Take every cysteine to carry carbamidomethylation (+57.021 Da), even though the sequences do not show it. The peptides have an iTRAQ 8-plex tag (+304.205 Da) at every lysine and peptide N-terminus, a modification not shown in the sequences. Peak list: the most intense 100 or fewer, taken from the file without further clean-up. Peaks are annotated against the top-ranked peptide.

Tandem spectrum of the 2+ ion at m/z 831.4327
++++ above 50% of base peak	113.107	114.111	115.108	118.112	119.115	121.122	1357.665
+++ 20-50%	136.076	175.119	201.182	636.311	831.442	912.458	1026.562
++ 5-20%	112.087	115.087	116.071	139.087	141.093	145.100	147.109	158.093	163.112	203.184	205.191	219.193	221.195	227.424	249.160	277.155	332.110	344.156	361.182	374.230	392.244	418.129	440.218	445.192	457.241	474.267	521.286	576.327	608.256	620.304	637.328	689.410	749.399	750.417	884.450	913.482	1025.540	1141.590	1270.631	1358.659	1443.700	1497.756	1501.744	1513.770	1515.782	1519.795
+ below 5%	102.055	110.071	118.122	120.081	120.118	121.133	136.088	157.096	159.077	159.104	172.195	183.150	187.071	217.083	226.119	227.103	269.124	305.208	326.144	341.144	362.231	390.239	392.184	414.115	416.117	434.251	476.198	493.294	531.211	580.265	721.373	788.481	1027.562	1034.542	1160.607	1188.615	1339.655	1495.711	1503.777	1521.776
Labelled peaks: 175.119 is y1 +R, 361.182 is y3 +GE, 474.267 is y4 +L, 637.328 is y5 +Y, 750.417 is y6 +L, 913.482 is y7 +Y, 457.241 is y7(2+), 1026.562 is y8 +L, 1141.590 is y9 +D, 1270.631 is y10 +E, 392.244 is b1 +S, 521.286 is b2 +E, 636.311 is b3 +D, 749.399 is b4 +L, 912.458 is b5 +Y, 1025.540 is b6 +L, 1188.615 is b7 +Y, 158.093 is y1-NH3, 344.156 is y3-NH3, 620.304 is y5-NH3, 493.294 is a2, 1160.607 is a7, 831.442 is precursor(2+), 159.077 is int GE-CO, 187.071 is int GE, 249.160 is int LY-CO, 277.155 is int LY, 390.239 is int LYL, 392.184 is int DLY, 440.218 is int YLY, 102.055 is E immonium, 112.087 is R-NH3 immonium, 136.076 is Y immonium, 113.107 is tag reporter, 114.111 is tag reporter, 115.108 is tag reporter, 118.112 is tag reporter, 118.122 is tag reporter, 119.115 is tag reporter, 120.118 is tag reporter, 121.122 is tag reporter, 1027.562 is y8 M+1
Candidate peptides:
- SEDLYLYLGER, 99%
Modified residues: only the fixed ones | Calculated mass: 1660.8615 Da | Precursor error: -6.4 ppm | Explained intensity: 70% | Bonds covered: 9 of 10 | From protein: Ceruloplasmin (CP, A0A452EK60) | Protein positions: 718-728 | Order not fixed by the main ion series: G9-E10

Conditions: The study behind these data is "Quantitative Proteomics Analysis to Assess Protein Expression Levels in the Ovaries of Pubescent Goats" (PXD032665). The sample was taken from Capra hircus. Sample conditions: strain: Anhui white goat; material: ovary; itraq mix: prepubertal and pubertal ovaries. Peptides were generated by digestion with trypsin. Spectra were acquired on Q Exactive HF.